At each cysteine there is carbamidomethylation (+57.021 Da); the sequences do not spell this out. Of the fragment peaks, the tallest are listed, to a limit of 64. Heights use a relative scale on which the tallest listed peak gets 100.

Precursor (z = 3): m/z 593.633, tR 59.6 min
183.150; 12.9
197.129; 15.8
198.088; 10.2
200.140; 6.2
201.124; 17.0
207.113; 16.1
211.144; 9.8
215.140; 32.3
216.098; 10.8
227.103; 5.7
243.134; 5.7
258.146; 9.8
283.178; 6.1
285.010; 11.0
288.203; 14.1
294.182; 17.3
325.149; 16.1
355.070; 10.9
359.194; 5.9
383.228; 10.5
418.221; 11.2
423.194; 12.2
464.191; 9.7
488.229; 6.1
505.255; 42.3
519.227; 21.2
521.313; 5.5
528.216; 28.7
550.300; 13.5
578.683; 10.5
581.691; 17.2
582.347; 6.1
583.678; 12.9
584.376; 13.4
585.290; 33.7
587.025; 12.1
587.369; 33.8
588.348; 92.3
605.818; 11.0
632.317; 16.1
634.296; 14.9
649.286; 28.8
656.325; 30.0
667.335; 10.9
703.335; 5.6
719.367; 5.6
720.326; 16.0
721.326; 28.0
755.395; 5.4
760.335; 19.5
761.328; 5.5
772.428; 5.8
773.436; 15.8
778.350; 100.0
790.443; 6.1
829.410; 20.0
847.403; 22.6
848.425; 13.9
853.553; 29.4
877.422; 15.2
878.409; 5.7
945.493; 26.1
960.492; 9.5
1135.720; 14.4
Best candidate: SFFHLSQLVAPEM[Oxidation]EK
Match probability: 99%
Mods: oxidation on M13; Calculated mass: 1777.8709 Da; Matched intensity: 25%; Backbone bonds with an ion: 7 of 14; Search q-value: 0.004
Matched peaks: 207.113 is a2+, 258.146 is y2-H2O+, 325.149 is y5++, 359.194 is y3-CH4SO+, 423.194 is y3+, 519.227 is b4+, 585.290 is y5-CH4SO+, 605.818 is b11-NH3++, 632.317 is b5+, 649.286 is y5+, 656.325 is y6-CH4SO+, 720.326 is y6+, 755.395 is y7-CH4SO+, 829.410 is b7-H2O+, 847.403 is b7+, 960.492 is b8+

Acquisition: Recorded for this sample: organism: Escherichia coli prey with Bdellovibrio bacteriovorus predator; strain: B. bacteriovorus HD100 Δbd0875 on E. coli S17-1; material: empty bdelloplasts enriched by Percoll gradient; genotype: predator deletion of bd0875 (MIDAS adhesin). Proteolysis was carried out with trypsin. Acquired on Q Exactive with HCD.